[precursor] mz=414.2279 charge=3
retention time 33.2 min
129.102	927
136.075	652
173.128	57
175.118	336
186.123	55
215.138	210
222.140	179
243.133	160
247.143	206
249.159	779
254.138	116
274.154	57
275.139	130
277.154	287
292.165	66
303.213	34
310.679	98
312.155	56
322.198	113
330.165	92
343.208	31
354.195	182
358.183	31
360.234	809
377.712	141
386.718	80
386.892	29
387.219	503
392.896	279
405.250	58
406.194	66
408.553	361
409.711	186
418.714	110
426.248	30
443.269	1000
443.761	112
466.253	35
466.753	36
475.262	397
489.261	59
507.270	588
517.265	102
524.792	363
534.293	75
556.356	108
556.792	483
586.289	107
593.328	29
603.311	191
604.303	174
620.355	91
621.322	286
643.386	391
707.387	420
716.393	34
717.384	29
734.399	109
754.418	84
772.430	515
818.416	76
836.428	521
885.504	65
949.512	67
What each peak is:
136.075,immonium Y
175.118,y1
186.123,int. GK
215.138,int. LE-CO
222.140,y4-CH4SO^2
243.133,int. LE
249.159,int. YL-CO
254.138,y4^2
274.154,b2-H2O
275.139,b2-NH3
277.154,int. YL
292.165,b2
303.213,y2
310.679,y5^2
312.155,int. LES-H2O
322.198,y6-CH4SO^2
330.165,int. LES
343.208,y3-NH3
354.195,y6^2
360.234,y3
386.718,y7-CH4SO^2
392.896,precursor-CH4SO^3
405.250,b3
406.194,int. YLE
408.553,precursor-NH3^3
409.711,y7-H2O^2
418.714,y7^2
443.269,y4-CH4SO
466.253,y8-H2O^2
466.753,y8-NH3^2
475.262,y8^2
489.261,y4-H2O
507.270,y4
517.265,b4-NH3
524.792,y9-CH4SO^2
534.293,b4
556.356,y5-CH4SO
556.792,y9^2
593.328,a5
603.311,b5-H2O
604.303,b5-NH3
620.355,y5
621.322,b5
643.386,y6-CH4SO
707.387,y6
716.393,b6-H2O
717.384,b6-NH3
734.399,b6
772.430,y7-CH4SO
818.416,y7-H2O
836.428,y7
949.512,y8
Possible sequences:
#1 KYLESLM[Oxidation]GKR	very strong
Modified residues: oxidation on M7
Formula: C54H93N15O16S
Calculated monoisotopic mass: 1239.6645 Da
Mass error: -2.2 ppm
Matched intensity: 84%
Bond coverage: 9 of 9
Protein match: VIP peptides (VIP, P01282)
Residues: 101-110
Organism: Homo sapiens
Precursor neutral mass: 1239.662 Da

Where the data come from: Species: Homo sapiens. Proteolysis was carried out with trypsin. Spectra were acquired by HCD fragmentation.